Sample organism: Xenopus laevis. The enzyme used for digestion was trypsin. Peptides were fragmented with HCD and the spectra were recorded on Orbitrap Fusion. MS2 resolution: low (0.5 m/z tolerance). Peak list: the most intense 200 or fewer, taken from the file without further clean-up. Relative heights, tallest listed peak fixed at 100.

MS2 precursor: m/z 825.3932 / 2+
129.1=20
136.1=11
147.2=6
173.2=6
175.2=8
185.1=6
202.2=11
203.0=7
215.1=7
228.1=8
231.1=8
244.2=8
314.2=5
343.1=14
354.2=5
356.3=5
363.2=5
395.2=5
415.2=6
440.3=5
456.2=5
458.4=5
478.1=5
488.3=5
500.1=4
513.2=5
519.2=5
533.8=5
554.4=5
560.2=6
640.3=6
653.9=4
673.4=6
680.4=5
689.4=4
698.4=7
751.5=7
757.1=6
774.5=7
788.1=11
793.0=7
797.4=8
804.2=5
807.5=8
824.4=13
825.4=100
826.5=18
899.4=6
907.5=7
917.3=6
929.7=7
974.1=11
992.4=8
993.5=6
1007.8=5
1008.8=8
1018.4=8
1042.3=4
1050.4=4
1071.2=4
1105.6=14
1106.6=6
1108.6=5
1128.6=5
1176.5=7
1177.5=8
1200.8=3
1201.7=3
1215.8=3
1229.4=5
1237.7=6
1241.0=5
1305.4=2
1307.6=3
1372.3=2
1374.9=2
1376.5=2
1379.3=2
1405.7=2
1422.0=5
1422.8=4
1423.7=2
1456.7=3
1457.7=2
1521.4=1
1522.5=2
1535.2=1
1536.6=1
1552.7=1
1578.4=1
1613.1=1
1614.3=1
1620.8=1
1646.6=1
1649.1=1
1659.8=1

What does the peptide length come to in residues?
A total of 15 residues.

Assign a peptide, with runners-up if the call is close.
- LNDMASTEDGLLQSR (near certain, 99%)

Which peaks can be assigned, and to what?
y(1) 175.2, y(6) 673.4, y(7) 788.1, y(8) 917.3, y(9) 1018.4, y(10) 1105.6, y(11) 1176.5, y(12) 1307.6, y(14) 1536.6, b(2) 228.1, b(3) 343.1, y(8)-H2O 899.4, y(13)-NH3 1405.7, b(4)-H2O 456.2, y(10) isotope 1106.6